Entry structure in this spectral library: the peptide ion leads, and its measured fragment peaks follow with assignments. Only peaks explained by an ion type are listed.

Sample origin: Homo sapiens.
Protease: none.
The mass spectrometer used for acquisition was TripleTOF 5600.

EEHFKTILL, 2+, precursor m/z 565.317
86.097 78 Imm-L/I
110.074 28 Imm-H
120.083 11 Imm-F
245.187 34 y2
378.145 25 b3-H2O
396.151 17 b3
525.210 11 b4-H2O
543.228 20 b4
556.313 67 precursor-H2O^2
671.312 16 b5
734.479 16 y6
867.440 26 b7-H2O
871.544 57 y7
885.443 21 b7
980.512 22 b8-H2O
998.526 48 b8
1129.626 100 precursor
Confidence: very high, 99%

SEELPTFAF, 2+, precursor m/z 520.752
70.067 15 Imm-P
120.082 90 Imm-F
166.085 100 y1
189.086 46 a2
217.082 71 b2
237.120 41 y2
243.134 16 internal-EL
328.166 35 internal-PTF-H2O
346.119 43 b3
346.174 18 internal-PTF
459.207 54 b4
564.277 9 y5-H2O
582.291 24 y5
639.301 15 b6-H2O
657.312 19 b6
786.362 26 b7-H2O
804.387 31 b7
875.411 13 b8
Confidence: very high, 99%

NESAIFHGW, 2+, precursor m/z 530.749
102.057 16 Imm-E
110.072 42 Imm-H
216.102 43 a2
226.082 33 b2-H2O
244.090 79 b2
262.120 21 y2
313.115 26 b3-H2O
331.123 17 b3
384.153 12 b4-H2O
399.180 53 y3
528.238 13 y4-H2O
546.243 26 y4
659.332 15 y5
730.375 48 y6
817.406 100 y7
Confidence: very high, 99%